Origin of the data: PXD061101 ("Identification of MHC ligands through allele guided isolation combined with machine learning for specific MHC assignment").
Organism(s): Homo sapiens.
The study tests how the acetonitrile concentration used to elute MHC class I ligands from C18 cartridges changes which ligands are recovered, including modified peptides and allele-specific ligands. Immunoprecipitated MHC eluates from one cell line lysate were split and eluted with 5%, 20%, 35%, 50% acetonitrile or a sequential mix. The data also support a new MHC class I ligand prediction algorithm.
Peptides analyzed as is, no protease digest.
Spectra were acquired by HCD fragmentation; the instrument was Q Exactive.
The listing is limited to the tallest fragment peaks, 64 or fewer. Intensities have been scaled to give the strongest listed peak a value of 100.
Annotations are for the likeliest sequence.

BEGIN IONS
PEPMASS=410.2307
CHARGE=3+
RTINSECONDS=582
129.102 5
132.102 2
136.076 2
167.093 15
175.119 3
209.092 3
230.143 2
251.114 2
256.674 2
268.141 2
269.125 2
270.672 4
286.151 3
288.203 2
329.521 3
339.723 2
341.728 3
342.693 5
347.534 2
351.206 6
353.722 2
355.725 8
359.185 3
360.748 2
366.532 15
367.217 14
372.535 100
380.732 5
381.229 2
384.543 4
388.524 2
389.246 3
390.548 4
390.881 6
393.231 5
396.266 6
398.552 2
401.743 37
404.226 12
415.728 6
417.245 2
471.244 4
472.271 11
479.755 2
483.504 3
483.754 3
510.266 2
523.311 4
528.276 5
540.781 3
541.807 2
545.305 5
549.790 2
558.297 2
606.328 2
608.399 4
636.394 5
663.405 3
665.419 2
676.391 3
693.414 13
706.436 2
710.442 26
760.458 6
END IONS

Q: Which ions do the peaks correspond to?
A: y1 132.10, y2 288.20, y3 417.25, y4 545.31, y5^2+ 351.21, y6^2+ 415.73, y7^2+ 472.27, y8^3+ 367.22, b2 286.15, b4 528.28, b5^2+ 342.69, b7^2+ 471.24, y8-NH3^2+ 541.81, b2-H2O 268.14, b2-NH3 269.13, b3-H2O 381.23, b4-H2O 510.27, b8-NH3^2+ 540.78, prec-H2O^3+ 404.23

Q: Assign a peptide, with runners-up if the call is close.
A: ERLERQERL, firm